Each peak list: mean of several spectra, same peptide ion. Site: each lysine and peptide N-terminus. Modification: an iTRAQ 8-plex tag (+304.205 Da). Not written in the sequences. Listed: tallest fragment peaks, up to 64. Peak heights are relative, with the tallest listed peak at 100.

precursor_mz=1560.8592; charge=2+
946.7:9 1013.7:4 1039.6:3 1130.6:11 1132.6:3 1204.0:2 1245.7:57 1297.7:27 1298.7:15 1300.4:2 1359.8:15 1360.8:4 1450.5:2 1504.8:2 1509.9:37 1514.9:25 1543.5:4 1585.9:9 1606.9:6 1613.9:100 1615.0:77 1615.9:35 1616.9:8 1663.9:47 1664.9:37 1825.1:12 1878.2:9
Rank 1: EMPVGGAALDLVGVPLPEETFTAAK (prob. 90%)
PTMs: only the fixed ones
Chemical formula: C127[13C]14H230N32[15N]2O42S
Calculated monoisotopic mass: 3119.7038 Da
Share of listed intensity explained: 75%
Bond coverage: 7 of 24
Protein's organism: Arabidopsis thaliana
Residues whose order the peaks leave open: E1-A7, A8-L9, L11-V12, P15-L16, P17-K25
Labelled peaks:
- 946.7: b7+
- 1130.6: b9+
- 1245.7: b10+
- 1297.7: y9+
- 1298.7: y9+ isotope
- 1514.9: b13+
- 1585.9: a14+
- 1606.9: y12+
- 1613.9: b14+
- 1615.0: b14+ isotope
- 1663.9: y13+
- 1664.9: y13+ isotope

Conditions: Sample from Arabidopsis thaliana. The experiment used CID for fragmentation. Fragments were measured at unit resolution, so match them within 0.5 m/z.